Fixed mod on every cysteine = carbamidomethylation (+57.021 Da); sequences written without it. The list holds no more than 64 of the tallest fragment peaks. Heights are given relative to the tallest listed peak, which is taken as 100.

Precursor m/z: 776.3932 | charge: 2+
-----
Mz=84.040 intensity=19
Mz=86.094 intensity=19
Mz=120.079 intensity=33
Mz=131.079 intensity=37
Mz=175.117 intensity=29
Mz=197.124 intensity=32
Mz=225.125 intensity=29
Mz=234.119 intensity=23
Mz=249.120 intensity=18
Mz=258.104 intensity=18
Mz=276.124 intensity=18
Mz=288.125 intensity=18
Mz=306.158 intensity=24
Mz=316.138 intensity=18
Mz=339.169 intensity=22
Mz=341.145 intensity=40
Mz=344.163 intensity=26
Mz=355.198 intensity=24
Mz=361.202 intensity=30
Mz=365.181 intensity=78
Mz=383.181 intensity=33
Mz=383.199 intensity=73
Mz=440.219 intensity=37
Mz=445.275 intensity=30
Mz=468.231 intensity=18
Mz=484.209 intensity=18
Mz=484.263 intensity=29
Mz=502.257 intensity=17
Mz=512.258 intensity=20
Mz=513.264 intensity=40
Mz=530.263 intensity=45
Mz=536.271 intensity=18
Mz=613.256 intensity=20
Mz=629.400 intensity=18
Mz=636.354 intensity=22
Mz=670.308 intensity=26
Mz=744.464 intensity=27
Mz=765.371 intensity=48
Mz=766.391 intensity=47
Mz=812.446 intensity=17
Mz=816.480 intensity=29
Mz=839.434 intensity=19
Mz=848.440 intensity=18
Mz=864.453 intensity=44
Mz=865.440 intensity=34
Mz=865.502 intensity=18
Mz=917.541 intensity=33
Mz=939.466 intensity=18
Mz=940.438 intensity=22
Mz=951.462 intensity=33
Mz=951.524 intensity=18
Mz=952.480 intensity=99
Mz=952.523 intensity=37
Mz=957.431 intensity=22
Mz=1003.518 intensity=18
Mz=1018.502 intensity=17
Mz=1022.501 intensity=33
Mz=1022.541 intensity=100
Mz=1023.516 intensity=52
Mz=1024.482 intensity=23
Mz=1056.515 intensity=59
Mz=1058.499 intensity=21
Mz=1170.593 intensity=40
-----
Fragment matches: 175.117: y1 +R; 361.202: y2 +W; 765.371: y5 +EQF; 864.453: y6 +V; 951.462: y7 +S; 1022.501: y8 +A; 225.125: b2 +[-17.0265]-QI; 383.199: b4 +GT; 530.263: b5 +F; 365.181: b4-H2O; 512.258: b5-H2O; 670.308: b7-H2O; 355.198: a4; 86.094: immonium L/I; 120.079: immonium F
Interpretation: [-17.0265]-QIGTFASVEQFWR
Probability correct: 99%
Formula: C73H102N18O20 | Monoisotopic mass: 1550.7518 Da | Precursor error: +12.9 ppm | Share of listed intensity explained: 29% | Bonds covered: 8 of 12 | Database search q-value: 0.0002 | Source protein: Eukaryotic translation initiation factor 4E type 2 (EIF4E2, O60573) | Organism: Homo sapiens | Neutral mass: 1550.772 Da | Residues whose order the peaks leave open: Q1-I2, G3-T4, E9-F11

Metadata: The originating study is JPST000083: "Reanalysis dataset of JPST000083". The origin of the sample is Homo sapiens. Enzyme: trypsin. Data were collected on TripleTOF 5600.